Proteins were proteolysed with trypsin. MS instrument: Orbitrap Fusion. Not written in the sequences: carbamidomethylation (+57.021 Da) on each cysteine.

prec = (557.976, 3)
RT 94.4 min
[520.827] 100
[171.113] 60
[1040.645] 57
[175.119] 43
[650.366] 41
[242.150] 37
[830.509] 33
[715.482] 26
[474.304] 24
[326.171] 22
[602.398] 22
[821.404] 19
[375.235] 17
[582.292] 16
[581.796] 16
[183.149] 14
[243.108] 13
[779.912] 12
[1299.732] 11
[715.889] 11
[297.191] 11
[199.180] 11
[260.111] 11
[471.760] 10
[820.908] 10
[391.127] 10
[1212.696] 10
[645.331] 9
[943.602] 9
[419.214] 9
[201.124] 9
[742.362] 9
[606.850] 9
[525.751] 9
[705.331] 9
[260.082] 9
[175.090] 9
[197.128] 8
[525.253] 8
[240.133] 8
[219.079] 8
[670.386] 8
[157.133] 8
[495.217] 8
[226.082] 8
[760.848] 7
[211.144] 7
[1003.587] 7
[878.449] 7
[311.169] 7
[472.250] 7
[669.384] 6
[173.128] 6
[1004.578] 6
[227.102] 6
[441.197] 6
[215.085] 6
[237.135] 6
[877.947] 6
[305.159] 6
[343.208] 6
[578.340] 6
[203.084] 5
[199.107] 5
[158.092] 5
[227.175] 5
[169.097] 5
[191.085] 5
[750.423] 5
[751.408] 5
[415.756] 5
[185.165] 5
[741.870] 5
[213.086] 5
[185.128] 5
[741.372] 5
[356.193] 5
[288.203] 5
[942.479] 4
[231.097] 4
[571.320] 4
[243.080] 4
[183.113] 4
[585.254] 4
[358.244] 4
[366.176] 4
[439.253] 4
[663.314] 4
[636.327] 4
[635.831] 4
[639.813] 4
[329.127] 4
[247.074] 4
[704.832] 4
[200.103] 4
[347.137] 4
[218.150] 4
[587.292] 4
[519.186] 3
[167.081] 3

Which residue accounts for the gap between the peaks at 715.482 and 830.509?
Observed 115.027, residue mass 115.027, matched to aspartate (D).

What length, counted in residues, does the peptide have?
Residue count: 16.

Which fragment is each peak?
175.119 [y1 +R] | 375.235 [y3 +TV] | 474.304 [y4 +V] | 602.398 [y5 +K] | 715.482 [y6 +L] | 358.244 [y6 2+] | 830.509 [y7 +D] | 415.756 [y7 2+] | 1040.645 [y9 +PL] | 520.827 [y9 2+] | 578.340 [y10 2+ +D] | 1212.696 [y11 +G] | 606.850 [y11 2+] | 1299.732 [y12 +S] | 650.366 [y12 2+] | 715.889 [y13 2+ +M] | 751.408 [y14 2+ +A] | 779.912 [y15 2+ +G] | 171.113 [b2 +IG] | 242.150 [b3 +A] | 158.092 [y1-NH3] | 173.128 [int VT-CO] | 175.090 [int AM-CO] | 183.113 [int VT-H2O] | 183.149 [int PL-CO] | 191.085 [int MS-CO] | 201.124 [int VT] | 203.084 [int AM] | 211.144 [int PL] | 213.086 [int DP] | 219.079 [int MS] | 326.171 [int DPL] | 347.137 [int GAMS] | 391.127 [int MSGD] | 439.253 [int PLDL] | 441.197 [int DPLD]

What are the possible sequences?
IGAMSGDPLDLKVTVR - secure, 99%

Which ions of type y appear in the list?
y1, y3, y4, y5, y6, y7, y9, y10, y11, y12, y13, y14 and y15.

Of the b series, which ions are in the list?
b2 and b3.

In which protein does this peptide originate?
Microcystinase C (SPO1209, Q5LU49, Ruegeria pomeroyi), residues 356 to 371.

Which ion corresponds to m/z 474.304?
The peak at m/z 474.304 comes from y4, that is, the last 4 residues (VTVR), charge 1+.